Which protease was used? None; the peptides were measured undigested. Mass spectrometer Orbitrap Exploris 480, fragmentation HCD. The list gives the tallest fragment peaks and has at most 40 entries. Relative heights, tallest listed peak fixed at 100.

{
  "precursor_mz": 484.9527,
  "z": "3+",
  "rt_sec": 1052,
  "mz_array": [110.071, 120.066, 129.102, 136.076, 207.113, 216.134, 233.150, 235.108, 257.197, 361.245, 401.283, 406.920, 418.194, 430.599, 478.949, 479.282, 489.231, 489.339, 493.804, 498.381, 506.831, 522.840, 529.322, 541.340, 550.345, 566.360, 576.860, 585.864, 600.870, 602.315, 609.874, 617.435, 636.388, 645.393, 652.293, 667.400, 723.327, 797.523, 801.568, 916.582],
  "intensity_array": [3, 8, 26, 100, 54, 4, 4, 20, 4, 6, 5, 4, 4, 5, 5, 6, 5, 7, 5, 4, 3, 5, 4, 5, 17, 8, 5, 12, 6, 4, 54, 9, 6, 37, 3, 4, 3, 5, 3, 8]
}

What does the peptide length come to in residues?
Length: 13 residues.

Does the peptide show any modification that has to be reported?
None to report.

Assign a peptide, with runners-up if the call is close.
YASSKDAIKKKLT
Confidence: almost certain, 99%

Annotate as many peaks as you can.
* 120.066 = y1
* 233.150 = y2
* 361.245 = y3
* 489.339 = y4
* 617.435 = y5
* 401.283 = y7 2+
* 916.582 = y8
* 522.840 = y9 2+
* 566.360 = y10 2+
* 609.874 = y11 2+
* 406.920 = y11 3+
* 645.393 = y12 2+
* 430.599 = y12 3+
* 235.108 = b2
* 652.293 = b6
* 723.327 = b7
* 667.400 = b12 2+
* 600.870 = y11-H2O 2+
* 636.388 = y12-H2O 2+
* 207.113 = a2
* 478.949 = p-H2O 3+
* 479.282 = p-NH3 3+
* 216.134 = SK internal
* 257.197 = KK internal
* 418.194 = SSKD internal
* 136.076 = immonium Y